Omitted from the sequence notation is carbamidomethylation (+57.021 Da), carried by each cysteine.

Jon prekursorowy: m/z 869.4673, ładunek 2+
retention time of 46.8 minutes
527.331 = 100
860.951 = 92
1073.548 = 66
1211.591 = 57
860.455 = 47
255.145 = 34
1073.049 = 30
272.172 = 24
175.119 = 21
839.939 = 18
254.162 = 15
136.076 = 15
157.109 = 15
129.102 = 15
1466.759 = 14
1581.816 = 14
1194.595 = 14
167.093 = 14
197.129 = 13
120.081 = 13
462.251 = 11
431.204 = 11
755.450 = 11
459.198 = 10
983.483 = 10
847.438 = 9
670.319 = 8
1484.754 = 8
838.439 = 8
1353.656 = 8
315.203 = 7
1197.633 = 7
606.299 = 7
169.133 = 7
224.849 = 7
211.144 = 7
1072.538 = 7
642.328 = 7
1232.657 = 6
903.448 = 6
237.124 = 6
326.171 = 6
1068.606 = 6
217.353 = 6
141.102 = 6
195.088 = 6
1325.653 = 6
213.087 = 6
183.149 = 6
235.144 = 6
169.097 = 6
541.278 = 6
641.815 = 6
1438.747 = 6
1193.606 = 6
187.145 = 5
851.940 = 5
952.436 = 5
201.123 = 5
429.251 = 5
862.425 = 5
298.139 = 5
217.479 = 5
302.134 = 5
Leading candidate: RPTGEEIAELDAALPR (0.90)
Modifications: none | Elemental formula: C74H124N22O26 | Calculated monoisotopic mass: 1736.9057 Da | Mass error: +8.2 ppm | Share of listed intensity explained: 56% | Backbone bonds with an ion: 10 of 15
Fragment matches:
157.109 y1-H2O
175.119 y1
183.149 internal-LP-CO
211.144 internal-LP
254.162 b2
255.145 y2-NH3
272.172 y2
527.331 y5
541.278 b5
606.299 b11²⁺
641.815 b12²⁺
670.319 b6
755.450 y7
860.455 prec-H2O²⁺
860.951 prec-NH3²⁺
983.483 b9
1068.606 y10
1197.633 y11
1211.591 b11
1353.656 b13
1466.759 b14
1484.754 y14
1581.816 y15

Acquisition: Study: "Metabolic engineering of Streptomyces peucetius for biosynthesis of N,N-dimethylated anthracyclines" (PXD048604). Sample source (organism): Streptomyces peucetius subsp. caesius. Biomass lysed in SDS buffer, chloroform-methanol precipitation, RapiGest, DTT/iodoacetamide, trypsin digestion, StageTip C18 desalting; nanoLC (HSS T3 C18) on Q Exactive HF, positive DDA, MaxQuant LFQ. Proteins were proteolysed with trypsin. Peptides were fragmented with HCD and the spectra were recorded on Q Exactive HF.